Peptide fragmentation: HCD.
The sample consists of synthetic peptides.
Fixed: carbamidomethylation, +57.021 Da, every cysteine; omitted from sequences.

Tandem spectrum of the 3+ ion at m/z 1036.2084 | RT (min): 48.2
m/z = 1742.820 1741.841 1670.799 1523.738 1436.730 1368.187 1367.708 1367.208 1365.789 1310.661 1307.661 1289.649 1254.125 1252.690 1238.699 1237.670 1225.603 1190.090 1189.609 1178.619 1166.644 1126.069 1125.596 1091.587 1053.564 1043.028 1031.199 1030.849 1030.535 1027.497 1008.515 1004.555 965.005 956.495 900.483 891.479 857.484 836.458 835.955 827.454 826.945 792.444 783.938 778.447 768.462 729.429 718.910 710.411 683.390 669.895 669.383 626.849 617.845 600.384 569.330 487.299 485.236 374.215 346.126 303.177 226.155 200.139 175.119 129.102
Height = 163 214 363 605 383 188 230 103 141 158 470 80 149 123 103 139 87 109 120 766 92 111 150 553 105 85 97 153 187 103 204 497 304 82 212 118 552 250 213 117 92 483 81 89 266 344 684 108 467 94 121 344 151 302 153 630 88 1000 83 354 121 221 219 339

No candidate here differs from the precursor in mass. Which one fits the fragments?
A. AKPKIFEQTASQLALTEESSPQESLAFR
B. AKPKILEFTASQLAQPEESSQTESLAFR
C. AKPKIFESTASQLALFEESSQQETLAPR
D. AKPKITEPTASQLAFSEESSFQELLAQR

D. Matched b and y ions per candidate: 2 for A, 2 for B, 2 for C and 30 for D.

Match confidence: 99%
Fragment matches: {"175.119": "y1", "200.139": "b2", "226.155": "KP internal", "303.177": "y2", "346.126": "SEE internal", "374.215": "y3", "485.236": "PTASQ internal", "487.299": "y4", "569.330": "PKITE internal", "600.384": "y5", "617.845": "b12-H2O²⁺", "626.849": "b12²⁺", "683.390": "b13²⁺", "718.910": "b14²⁺", "729.429": "y6", "768.462": "b7", "783.938": "b15-NH3²⁺", "792.444": "b15²⁺", "827.454": "b16-NH3²⁺", "835.955": "b16²⁺", "836.458": "b16²⁺+i", "857.484": "y7", "891.479": "b17-H2O²⁺", "900.483": "b17²⁺", "956.495": "b18-NH3²⁺", "965.005": "b18²⁺", "1004.555": "y8", "1008.515": "b19²⁺", "1030.535": "precursor-NH3³⁺", "1043.028": "b20-H2O²⁺", "1091.587": "y9", "1178.619": "y10", "1189.609": "b22²⁺", "1225.603": "y22-H2O²⁺", "1252.690": "b12", "1254.125": "b23²⁺", "1289.649": "y11-H2O", "1307.661": "y11", "1310.661": "b24²⁺", "1365.789": "b13", "1367.208": "b25²⁺", "1367.708": "b25²⁺+i", "1523.738": "y13", "1670.799": "y14", "1741.841": "y15"}